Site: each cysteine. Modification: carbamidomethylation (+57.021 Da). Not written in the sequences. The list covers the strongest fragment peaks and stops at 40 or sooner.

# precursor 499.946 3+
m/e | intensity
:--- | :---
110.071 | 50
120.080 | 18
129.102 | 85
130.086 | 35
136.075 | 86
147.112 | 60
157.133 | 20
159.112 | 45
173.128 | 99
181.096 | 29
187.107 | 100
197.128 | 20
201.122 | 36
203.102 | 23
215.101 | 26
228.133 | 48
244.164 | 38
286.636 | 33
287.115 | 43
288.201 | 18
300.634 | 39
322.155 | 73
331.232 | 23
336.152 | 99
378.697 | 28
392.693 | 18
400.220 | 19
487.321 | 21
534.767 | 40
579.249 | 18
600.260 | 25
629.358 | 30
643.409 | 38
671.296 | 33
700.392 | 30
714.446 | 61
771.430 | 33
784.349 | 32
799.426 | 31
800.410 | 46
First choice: GGPHNHAIAGVGVALK
Reliability: 0.99
Modified residues: none
Elemental formula: C66H108N22O18
Monoisotopic mass: 1496.8212 Da
Bonds covered: 8 of 15
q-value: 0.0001
Precursor neutral mass: 1496.816 Da
Cleavage: one end was not made by the enzyme
Residues whose order the peaks leave open: G1-H6, G10-V11, A14-L15
Marked peaks: y1 +K 147.112 | y3 +AL 331.232 | y5 +GV 487.321 | y5 2+ 244.164 | y7 +GV 643.409 | y8 +A 714.446 | b6 600.260 | b6 2+ 300.634 | b7 +A 671.296 | b7 2+ 336.152 | b8 2+ +I 392.693 | b12 2+ 534.767 | y1-H2O 129.102 | y1-NH3 130.086 | internal AGV 228.133 | imm H 110.071

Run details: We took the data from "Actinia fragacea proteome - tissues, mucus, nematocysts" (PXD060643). Material from Actinia fragacea was analysed. Sample conditions: extract: SDT buffer protein extract, trypsin digest. The enzyme used for digestion was trypsin. Tandem mass spectra were obtained on Q Exactive HF by means of HCD fragmentation.